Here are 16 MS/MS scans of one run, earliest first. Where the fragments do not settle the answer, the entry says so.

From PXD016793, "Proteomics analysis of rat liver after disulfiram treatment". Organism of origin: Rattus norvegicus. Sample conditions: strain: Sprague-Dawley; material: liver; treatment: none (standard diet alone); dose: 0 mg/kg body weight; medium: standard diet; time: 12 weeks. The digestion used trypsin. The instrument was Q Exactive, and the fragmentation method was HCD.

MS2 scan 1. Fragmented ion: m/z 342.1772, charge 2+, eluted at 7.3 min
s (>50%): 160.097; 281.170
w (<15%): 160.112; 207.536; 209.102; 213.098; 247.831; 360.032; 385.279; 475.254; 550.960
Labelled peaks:
475.25: y5
209.10: b2
Sequence: AHAEGAK (60%)

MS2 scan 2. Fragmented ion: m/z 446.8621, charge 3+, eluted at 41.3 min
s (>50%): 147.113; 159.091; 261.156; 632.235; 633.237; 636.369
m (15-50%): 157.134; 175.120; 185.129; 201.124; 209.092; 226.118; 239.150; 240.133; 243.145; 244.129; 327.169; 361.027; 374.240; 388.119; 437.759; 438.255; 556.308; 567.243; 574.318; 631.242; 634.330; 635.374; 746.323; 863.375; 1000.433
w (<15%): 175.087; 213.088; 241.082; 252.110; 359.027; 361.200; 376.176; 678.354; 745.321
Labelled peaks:
175.12: y1
361.20: y2
863.38: y7
1000.43: y8
159.09: immonium W
Sequence: SGGHHGGDWSWR (90%)

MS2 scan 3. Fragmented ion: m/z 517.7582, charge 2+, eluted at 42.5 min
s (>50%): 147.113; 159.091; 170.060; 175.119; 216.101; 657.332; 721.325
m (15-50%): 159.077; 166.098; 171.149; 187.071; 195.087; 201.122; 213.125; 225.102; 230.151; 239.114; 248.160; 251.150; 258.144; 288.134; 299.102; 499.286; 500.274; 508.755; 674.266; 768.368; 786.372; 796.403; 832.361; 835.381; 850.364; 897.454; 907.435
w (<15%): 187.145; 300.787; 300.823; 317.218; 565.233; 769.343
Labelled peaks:
147.11: y1
248.16: y2
796.40: y7
897.45: y8
239.11: b2
674.27: b6
230.15: y2-18
201.12: y4-17(2+)
769.34: b7-18
508.76: precursor-18(2+)
Sequence: HTFC[Carbamidomethyl]AGLTK (99%)

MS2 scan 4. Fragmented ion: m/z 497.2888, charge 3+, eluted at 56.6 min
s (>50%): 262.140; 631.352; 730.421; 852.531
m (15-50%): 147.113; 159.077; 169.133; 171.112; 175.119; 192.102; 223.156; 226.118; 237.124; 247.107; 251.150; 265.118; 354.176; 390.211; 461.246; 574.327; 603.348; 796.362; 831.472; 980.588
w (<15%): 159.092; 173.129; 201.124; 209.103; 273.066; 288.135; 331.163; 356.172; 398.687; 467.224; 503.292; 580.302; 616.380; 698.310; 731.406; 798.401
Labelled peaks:
175.12: y1
852.53: y7
980.59: y8
603.35: y10(2+)
171.11: b2
Sequence: LGNPQQPEKPLIR (90%)
Looks chimeric with: YTVGLGQTR (2+, m/z 497.77): b2 265.12, y4 461.25, y5 574.33, y6 631.35, y7 730.42, y8 831.47

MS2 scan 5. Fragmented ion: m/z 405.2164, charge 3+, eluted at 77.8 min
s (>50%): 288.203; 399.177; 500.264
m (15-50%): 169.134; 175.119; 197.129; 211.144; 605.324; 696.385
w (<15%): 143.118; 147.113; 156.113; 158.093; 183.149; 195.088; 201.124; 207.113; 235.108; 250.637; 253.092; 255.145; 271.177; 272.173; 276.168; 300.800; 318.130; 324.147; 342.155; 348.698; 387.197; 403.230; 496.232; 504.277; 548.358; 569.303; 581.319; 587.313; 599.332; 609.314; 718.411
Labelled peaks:
175.12: y1
288.20: y2
403.23: y3
504.28: y4
605.32: y5
718.41: y6
195.09: b2
342.16: b3
399.18: b4
496.23: b5
609.31: b6
158.09: y1-17
271.18: y2-17
587.31: y5-18
324.15: b3-18
581.32: a6
183.15: int(PI-28)
211.14: int(PI)
318.13: int(TTD)
Sequence: HGFGPITTDIR (99%)

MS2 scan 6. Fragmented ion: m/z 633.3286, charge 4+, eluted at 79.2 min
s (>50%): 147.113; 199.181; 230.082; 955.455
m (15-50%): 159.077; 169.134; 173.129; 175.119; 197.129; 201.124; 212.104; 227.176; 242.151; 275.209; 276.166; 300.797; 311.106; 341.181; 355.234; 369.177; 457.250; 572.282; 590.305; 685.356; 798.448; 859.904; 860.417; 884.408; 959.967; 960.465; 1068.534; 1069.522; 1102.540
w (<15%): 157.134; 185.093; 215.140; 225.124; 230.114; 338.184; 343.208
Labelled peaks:
147.11: y1
275.21: y2
1102.54: y9
859.90: y14(2+)
959.97: y16(2+)
227.18: b2
355.23: b3
199.18: a2
960.47: y16(2+) 13C
Sequence: ILQTGVSLYNTTHGFHEEEVKK (90%)

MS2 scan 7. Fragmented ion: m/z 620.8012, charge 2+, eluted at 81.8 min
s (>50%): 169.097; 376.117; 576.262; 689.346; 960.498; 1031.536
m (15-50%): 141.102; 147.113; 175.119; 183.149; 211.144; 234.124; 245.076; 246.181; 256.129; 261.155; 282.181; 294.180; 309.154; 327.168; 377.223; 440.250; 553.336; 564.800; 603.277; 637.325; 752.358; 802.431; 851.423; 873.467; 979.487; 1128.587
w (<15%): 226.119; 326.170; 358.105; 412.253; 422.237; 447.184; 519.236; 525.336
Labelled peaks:
175.12: y1
637.33: y5
752.36: y6
851.42: y7
979.49: y8
234.12: a2
Sequence: NFQVDVYEAR (90%)
Looks chimeric with: LPASALLGEENK (2+, m/z 621.34): y1 147.11, b2 211.14, y2 261.16, b3 282.18, b5 440.25, b6 553.34, y5 576.26, y6 689.35, y7 802.43, y8 873.47, y9 960.50, y10 1031.54, y11 1128.59

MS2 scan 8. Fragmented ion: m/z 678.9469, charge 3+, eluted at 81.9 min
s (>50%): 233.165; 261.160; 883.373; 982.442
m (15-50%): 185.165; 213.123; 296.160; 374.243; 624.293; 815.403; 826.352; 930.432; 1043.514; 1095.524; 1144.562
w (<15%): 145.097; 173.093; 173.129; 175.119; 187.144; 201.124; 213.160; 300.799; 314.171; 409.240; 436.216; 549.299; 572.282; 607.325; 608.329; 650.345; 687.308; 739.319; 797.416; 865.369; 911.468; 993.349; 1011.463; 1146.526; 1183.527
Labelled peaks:
175.12: y1
436.22: y4
549.30: y5
650.35: y6
797.42: y7
911.47: y8
993.35: b10
883.37: y16-18(2+)
Sequence: GGHM[Oxidation]DDGGYSMNFTLSSSR (60%); else GGHMDDGGYSM[Oxidation]NFTLSSSR (25%)

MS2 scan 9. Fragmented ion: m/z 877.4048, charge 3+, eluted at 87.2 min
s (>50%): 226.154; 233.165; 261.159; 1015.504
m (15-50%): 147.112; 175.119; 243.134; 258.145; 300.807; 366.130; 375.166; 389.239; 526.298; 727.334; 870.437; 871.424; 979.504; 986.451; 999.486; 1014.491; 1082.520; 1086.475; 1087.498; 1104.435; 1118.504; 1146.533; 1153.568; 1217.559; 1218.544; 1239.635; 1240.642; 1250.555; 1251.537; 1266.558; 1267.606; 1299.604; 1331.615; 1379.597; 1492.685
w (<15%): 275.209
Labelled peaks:
147.11: y1
389.24: y3
526.30: y4
870.44: y7
999.49: y8
1146.53: y9
1217.56: y10
1331.62: y11
1251.54: y21(2+)
226.15: b2
727.33: b6
1299.60: b11
258.15: y2-18
1082.52: y9-64
1153.57: y10-64
1267.61: y11-64
Sequence: KPDRDDWESGLNAM[Oxidation]EC[Carbamidomethyl]ALHLEK (99%)

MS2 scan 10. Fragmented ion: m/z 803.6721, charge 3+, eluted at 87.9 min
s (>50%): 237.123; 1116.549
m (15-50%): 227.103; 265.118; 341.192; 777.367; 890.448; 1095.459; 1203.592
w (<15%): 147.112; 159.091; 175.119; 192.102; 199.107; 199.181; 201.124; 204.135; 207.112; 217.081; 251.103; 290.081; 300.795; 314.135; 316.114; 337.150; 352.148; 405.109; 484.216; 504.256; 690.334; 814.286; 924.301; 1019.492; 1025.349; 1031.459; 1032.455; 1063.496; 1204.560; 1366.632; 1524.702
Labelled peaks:
147.11: y1
204.14: y2
341.19: y3
504.26: y4
690.33: y5
777.37: y6
890.45: y7
1019.49: y8
1116.55: y9
1203.59: y10
1366.63: y11
1524.70: y13
265.12: b2
352.15: b3
924.30: b8-18
1025.35: b9-18
237.12: a2
199.11: int(PE-28)
201.12: int(IS)
217.08: int(SE)
227.10: int(PE)
251.10: int(YS)
290.08: int(EC[Carbamidomethyl])
314.14: int(SPE)
405.11: int(C[Carbamidomethyl]ED)
159.09: immonium W
Sequence: TYSEC[Carbamidomethyl]EDGTYSPEISWYHGK (99%)

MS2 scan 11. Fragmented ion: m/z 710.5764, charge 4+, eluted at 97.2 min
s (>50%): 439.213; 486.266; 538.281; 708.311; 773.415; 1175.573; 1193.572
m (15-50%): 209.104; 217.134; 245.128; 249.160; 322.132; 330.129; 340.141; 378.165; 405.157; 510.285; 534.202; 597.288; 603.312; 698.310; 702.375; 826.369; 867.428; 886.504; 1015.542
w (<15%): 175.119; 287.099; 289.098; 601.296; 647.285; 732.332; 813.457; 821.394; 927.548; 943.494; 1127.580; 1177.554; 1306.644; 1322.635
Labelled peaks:
486.27: y4
601.30: y5
732.33: y6
1193.57: y10
597.29: y10(2+)
1306.64: y11
209.10: b2
340.14: b3
439.21: b4
538.28: b5
698.31: b6
826.37: b7
1175.57: y10-18
322.13: b3-18
510.29: a5
289.10: int(C[Carbamidomethyl]Q)
330.13: int(DDV)
378.17: int(DVY)
708.31: int(PLNHMD)
Sequence: HAMVVC[Carbamidomethyl]QNTDDVYIPLNHMDPNQK (90%)

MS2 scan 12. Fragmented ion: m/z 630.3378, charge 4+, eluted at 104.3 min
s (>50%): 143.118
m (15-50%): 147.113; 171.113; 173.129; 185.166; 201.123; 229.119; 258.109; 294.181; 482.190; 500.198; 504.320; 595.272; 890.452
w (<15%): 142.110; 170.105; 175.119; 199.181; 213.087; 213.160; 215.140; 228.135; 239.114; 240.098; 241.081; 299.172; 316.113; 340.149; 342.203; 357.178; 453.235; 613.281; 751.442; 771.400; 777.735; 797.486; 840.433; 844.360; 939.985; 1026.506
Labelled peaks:
147.11: y1
294.18: y2
504.32: y4
797.49: y7
771.40: y14(2+)
890.45: y16(2+)
939.99: y17(2+)
171.11: b2
299.17: b3
143.12: a2
173.13: int(VT-28)
185.17: int(VL-28)
201.12: int(VT)
213.16: int(VL)
228.14: int(VQ)
229.12: int(EV)
239.11: int(TH)
240.10: int(QE-18)
258.11: int(QE)
342.20: int(EVL)
357.18: int(VQE)
Sequence: AVQEVLVTHGEDTADRPPVPIFK (90%)

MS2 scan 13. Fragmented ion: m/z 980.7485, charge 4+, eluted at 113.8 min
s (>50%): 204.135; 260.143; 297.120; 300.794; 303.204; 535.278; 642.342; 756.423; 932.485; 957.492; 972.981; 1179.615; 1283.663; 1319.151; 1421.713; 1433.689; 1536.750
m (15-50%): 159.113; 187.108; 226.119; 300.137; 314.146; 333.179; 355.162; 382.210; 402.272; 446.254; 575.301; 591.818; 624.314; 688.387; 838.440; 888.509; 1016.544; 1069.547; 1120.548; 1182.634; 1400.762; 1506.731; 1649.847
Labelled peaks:
204.14: y2
303.20: y3
402.27: y4
756.42: y7
957.49: y9
1120.55: y10
1433.69: y13
1319.15: y25(2+)
187.11: b2
932.49: b8
1069.55: b9
535.28: b9(2+)
1182.63: b10
591.82: b10(2+)
1283.66: b11
642.34: b11(2+)
300.14: b3-18
159.11: a2
226.12: int(PQ)
260.14: int(MK)
314.15: int(GQQ)
355.16: int(PQE)
382.21: int(PGVQ)
624.31: int(PEFLH)
Sequence: VSMKPEFLHLTPGVQLETGGDHLGQQYNSPQEVVGK (90%)

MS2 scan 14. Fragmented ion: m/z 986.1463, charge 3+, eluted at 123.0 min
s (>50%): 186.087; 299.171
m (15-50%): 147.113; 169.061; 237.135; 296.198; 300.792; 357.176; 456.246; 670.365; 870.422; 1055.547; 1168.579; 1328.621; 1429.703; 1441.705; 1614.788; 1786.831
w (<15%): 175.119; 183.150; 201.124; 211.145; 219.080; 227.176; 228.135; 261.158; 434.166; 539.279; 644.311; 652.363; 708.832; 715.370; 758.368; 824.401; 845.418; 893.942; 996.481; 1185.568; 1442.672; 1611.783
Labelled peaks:
147.11: y1
670.37: y6
870.42: y8
1168.58: y11
1328.62: y12
1441.71: y13
996.48: b10
708.83: b13(2+)
758.37: b14(2+)
1611.78: b15-17
299.17: int(GQL)
Sequence: KGDESAASHLWYAVLC[Carbamidomethyl]GQLAEHEGISK (90%)

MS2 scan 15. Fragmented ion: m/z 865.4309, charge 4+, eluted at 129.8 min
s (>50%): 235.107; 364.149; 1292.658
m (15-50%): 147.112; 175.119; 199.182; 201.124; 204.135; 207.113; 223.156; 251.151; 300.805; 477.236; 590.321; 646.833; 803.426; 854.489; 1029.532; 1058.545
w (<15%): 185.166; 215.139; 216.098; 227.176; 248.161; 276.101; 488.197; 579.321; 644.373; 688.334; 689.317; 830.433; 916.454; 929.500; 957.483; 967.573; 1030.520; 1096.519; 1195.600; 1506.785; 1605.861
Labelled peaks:
175.12: y1
644.37: y5
830.43: y7
929.50: y8
1058.55: y9
1195.60: y10
1292.66: y11
646.83: y11(2+)
1506.79: y13
1605.86: y14
803.43: y14(2+)
235.11: b2
364.15: b3
477.24: b4
590.32: b5
207.11: a2
199.18: int(II-28)
201.12: int(VT)
215.14: int(TL)
227.18: int(II)
276.10: int(M[Oxidation]Q)
Sequence: AYEIIC[Carbamidomethyl]QTM[Oxidation]QENSGLVVTLPHEVADEQVLR (90%)

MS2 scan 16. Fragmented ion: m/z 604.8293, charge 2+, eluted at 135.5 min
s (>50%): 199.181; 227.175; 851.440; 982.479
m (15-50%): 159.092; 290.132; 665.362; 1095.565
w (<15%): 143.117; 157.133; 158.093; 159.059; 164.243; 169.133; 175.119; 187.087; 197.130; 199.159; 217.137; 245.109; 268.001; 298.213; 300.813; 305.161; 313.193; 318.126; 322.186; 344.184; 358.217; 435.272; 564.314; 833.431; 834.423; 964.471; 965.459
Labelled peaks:
175.12: y1
322.19: y2
435.27: y3
564.31: y4
665.36: y5
851.44: y6
982.48: y7
1095.57: y8
227.18: b2
358.22: b3
158.09: y1-17
305.16: y2-17
833.43: y6-18
964.47: y7-18
965.46: y7-17
199.18: a2
290.13: int(MW-28)
318.13: int(MW)
344.18: int(TEL)
159.09: immonium W
Sequence: ILMWTELFR (99%)